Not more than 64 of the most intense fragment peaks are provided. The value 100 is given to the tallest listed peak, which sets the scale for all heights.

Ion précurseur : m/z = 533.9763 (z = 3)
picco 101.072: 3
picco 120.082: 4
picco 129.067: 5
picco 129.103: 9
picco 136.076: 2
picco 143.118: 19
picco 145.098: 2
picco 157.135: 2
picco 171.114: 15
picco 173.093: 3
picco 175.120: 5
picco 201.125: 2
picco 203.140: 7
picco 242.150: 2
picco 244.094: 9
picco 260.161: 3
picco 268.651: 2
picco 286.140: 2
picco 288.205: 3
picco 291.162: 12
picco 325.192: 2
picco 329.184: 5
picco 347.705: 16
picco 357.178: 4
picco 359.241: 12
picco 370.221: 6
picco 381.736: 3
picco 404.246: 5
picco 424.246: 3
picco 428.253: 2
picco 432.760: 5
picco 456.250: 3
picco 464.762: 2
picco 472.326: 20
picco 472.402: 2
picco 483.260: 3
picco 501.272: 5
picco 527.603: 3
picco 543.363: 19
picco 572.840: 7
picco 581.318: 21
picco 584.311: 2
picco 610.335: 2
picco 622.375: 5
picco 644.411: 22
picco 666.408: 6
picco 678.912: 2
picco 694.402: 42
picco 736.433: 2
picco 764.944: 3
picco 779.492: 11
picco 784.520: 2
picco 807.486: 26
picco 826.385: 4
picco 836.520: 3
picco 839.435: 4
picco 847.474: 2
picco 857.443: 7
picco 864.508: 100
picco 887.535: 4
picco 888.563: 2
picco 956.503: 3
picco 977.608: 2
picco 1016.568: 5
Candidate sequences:
* AGDIVKEGSVTALALR | near certain
Molecular formula: C69H122N20O23
Share of listed intensity explained: 30%
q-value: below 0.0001
Protein: Methyl-accepting chemotaxis protein (MCP) signalling domain-containing protein (SAMN02745219_03527, A0A1M6MTV6)
Order not fixed by the main ion series: G8-S9
Identified fragments:
picco 101.072: 3 [a2]
picco 120.082: 4 [?]
picco 129.067: 5 [b2]
picco 129.103: 9 [?]
picco 136.076: 2 [?]
picco 143.118: 19 [?]
picco 145.098: 2 [?]
picco 157.135: 2 [?]
picco 171.114: 15 [?]
picco 173.093: 3 [?]
picco 175.120: 5 [y1]
picco 201.125: 2 [?]
picco 203.140: 7 [?]
picco 242.150: 2 [?]
picco 244.094: 9 [b3]
picco 260.161: 3 [?]
picco 268.651: 2 [?]
picco 286.140: 2 [internal-GDI]
picco 288.205: 3 [y2]
picco 291.162: 12 [?]
picco 325.192: 2 [?]
picco 329.184: 5 [a4]
picco 347.705: 16 [?]
picco 357.178: 4 [b4]
picco 359.241: 12 [y3]
picco 370.221: 6 [?]
picco 381.736: 3 [?]
picco 404.246: 5 [?]
picco 424.246: 3 [?]
picco 428.253: 2 [a5]
picco 432.760: 5 [?]
picco 456.250: 3 [b5]
picco 464.762: 2 [?]
picco 472.326: 20 [y4]
picco 472.402: 2 [?]
picco 483.260: 3 [?]
picco 501.272: 5 [?]
picco 527.603: 3 [?]
picco 543.363: 19 [y5]
picco 572.840: 7 [y11^2]
picco 581.318: 21 [?]
picco 584.311: 2 [?]
picco 610.335: 2 [?]
picco 622.375: 5 [y12^2]
picco 644.411: 22 [y6]
picco 666.408: 6 [?]
picco 678.912: 2 [y13^2]
picco 694.402: 42 [?]
picco 736.433: 2 [y14^2]
picco 764.944: 3 [y15^2]
picco 779.492: 11 [?]
picco 784.520: 2 [?]
picco 807.486: 26 [?]
picco 826.385: 4 [?]
picco 836.520: 3 [?]
picco 839.435: 4 [b9-H2O]
picco 847.474: 2 [?]
picco 857.443: 7 [b9]
picco 864.508: 100 [?]
picco 887.535: 4 [y9]
picco 888.563: 2 [?]
picco 956.503: 3 [b10]
picco 977.608: 2 [?]
picco 1016.568: 5 [y10]

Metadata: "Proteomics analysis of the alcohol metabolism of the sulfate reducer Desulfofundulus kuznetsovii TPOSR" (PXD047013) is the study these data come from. Sampled organism(s): Desulfofundulus sp. TPOSR. The sample: strain: TPOSR (DSM 110707); genome: GCF_011393055.1; material: cells; treatment: lactate (20 mM) as electron donor; time: mid-exponential phase. Protease for the digest: trypsin. The mass spectrometer used was Orbitrap Exploris 480, with HCD as the fragmentation method.